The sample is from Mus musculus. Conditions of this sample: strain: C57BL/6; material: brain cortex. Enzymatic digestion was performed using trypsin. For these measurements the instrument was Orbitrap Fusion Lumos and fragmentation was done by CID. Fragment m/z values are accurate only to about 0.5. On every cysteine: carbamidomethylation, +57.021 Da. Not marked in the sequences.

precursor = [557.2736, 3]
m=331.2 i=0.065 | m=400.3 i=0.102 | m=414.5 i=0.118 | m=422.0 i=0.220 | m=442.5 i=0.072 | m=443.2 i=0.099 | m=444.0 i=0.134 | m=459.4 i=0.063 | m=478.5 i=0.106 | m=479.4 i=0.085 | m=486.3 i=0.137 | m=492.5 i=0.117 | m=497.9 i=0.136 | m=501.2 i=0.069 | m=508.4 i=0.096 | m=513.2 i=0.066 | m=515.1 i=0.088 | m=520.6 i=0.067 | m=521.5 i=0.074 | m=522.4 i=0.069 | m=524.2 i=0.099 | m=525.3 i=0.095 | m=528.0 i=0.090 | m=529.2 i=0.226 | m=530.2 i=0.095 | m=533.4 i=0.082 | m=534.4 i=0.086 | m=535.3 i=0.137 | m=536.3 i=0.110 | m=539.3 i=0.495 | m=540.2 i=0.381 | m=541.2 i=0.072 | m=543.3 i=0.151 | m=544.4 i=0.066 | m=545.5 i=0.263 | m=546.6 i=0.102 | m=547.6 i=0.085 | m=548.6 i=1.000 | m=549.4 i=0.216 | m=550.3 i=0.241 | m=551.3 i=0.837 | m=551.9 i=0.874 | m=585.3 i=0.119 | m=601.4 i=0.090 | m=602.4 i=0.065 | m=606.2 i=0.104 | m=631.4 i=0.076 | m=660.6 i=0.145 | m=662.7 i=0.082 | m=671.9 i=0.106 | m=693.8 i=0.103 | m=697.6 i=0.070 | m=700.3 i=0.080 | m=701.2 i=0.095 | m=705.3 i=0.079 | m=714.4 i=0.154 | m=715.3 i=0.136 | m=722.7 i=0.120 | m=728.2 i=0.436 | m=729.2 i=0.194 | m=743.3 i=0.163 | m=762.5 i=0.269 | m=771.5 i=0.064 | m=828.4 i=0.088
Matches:
#1 IPFAGKVEVCCFDK	95%
Mods: only the fixed ones; Formula: C75H116N18O21S2; Calculated monoisotopic mass: 1668.8004 Da; Mass error: -0.8 ppm; Share of listed intensity explained: 7%; Observed mass: 1668.799 Da; Residues whose order the peaks leave open: I1-G5, K6-E8, V9-C11, F12-D13
Ion assignments: b8^2+ = 422.0, b5 = 486.3, b11^2+ = 631.4, b13^2+ = 762.5, y6 = 828.4